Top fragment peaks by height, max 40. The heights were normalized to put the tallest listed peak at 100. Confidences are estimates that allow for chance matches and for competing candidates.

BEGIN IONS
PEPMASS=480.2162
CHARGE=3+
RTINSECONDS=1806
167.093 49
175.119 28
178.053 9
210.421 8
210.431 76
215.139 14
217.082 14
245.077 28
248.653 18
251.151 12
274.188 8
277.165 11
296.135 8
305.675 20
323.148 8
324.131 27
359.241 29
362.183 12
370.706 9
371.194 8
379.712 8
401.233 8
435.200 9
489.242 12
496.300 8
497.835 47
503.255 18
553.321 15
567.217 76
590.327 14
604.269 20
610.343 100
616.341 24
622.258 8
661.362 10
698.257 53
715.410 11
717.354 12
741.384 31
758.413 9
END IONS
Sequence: [Carbamidomethyl]-HEAGDMMGGHAIR [unlikely] / H[Carbamidomethyl]EAGDMMGGHAIR [unlikely] / HE[Carbamidomethyl]AGDMMGGHAIR [unlikely]
These differ only in where the modification sits.
Neutral mass: 1437.627 Da
Ion assignments, assuming the first:
a1	167.09
y1	175.12
y4++	248.65
y5++	277.17
a2	296.14
y6++	305.68
GGHA internal	323.15
b2	324.13
y3	359.24
y7++	371.19
y4	496.30
y5	553.32
b5	567.22
y6	610.34
b6	698.26
y7	741.38

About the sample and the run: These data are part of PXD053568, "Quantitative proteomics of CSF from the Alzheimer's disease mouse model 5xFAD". Species sampled: Mus musculus. Recorded for this sample: material: cerebrospinal fluid. The peptides come from proteins digested with trypsin. The spectra come from Q Exactive HF, and fragmentation was by HCD.